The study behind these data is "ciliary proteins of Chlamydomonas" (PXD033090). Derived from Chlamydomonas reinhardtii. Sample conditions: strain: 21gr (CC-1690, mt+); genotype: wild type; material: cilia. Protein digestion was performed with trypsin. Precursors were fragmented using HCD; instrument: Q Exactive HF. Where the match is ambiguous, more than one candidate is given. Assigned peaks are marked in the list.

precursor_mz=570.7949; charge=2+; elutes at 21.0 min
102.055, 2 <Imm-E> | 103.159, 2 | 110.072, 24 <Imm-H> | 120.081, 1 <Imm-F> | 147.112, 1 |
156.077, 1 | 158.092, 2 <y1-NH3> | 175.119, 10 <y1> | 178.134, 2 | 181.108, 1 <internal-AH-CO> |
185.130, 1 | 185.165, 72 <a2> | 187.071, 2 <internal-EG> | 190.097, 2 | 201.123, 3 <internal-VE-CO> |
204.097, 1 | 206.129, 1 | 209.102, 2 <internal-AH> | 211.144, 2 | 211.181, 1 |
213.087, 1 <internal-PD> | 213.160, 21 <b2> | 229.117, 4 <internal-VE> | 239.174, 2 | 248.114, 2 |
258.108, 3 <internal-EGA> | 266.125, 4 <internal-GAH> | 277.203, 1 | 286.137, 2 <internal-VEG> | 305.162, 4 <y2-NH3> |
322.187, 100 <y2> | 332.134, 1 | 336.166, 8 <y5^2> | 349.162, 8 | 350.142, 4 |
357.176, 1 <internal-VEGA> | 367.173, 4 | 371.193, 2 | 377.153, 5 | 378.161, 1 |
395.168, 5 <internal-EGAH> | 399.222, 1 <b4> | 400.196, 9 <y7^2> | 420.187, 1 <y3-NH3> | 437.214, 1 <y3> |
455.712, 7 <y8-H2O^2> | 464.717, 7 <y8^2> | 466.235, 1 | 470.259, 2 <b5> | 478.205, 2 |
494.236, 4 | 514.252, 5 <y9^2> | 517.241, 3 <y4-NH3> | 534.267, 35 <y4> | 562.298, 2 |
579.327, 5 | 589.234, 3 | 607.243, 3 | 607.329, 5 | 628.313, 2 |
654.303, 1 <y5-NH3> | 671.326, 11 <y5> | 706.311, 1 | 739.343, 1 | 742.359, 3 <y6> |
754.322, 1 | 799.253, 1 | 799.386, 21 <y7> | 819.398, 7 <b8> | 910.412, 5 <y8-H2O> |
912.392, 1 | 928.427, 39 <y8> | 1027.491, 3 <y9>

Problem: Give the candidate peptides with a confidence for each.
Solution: LVEGAHPDFR (near certain, 99%)

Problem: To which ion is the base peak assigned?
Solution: The peak at m/z 322.187 is assigned to y2, which represents the last 2 residues (FR), charge 1+.

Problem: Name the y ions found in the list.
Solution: y1, y2, y3, y4, y5, y6, y7, y8 and y9.